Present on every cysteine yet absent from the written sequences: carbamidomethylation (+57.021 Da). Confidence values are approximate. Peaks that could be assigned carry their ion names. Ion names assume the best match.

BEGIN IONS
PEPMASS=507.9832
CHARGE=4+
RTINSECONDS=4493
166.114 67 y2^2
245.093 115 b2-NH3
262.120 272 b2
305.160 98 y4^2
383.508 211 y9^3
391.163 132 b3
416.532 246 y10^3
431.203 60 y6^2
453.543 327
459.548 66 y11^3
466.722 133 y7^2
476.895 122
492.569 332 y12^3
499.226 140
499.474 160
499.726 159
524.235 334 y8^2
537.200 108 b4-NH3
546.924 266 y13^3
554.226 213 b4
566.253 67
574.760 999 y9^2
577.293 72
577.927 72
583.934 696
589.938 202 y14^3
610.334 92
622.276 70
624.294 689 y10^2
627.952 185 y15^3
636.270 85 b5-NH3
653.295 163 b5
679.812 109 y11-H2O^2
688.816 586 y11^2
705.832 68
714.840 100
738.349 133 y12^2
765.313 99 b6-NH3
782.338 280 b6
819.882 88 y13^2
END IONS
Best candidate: FNEYVEVTDAHDYDRR (0.99)
Matched intensity: 75%; Backbone bonds with an ion: 12 of 15; Taxon: Mus musculus; Neutral mass: 2027.904 Da; Order not shown by the fragments: H11-D12, Y13-D14

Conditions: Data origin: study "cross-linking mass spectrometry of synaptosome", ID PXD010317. The biological source of the sample is Mus musculus. Recorded for this sample: run type: fraction series; strain: C57BL/6; material: cerebellum; extract: synaptosome fraction; treatment: DSSO cross-linking; fraction: SCX fraction 19. Proteins were subjected to digestion with trypsin. Precursors were fragmented using CID; instrument: LTQ Orbitrap Elite.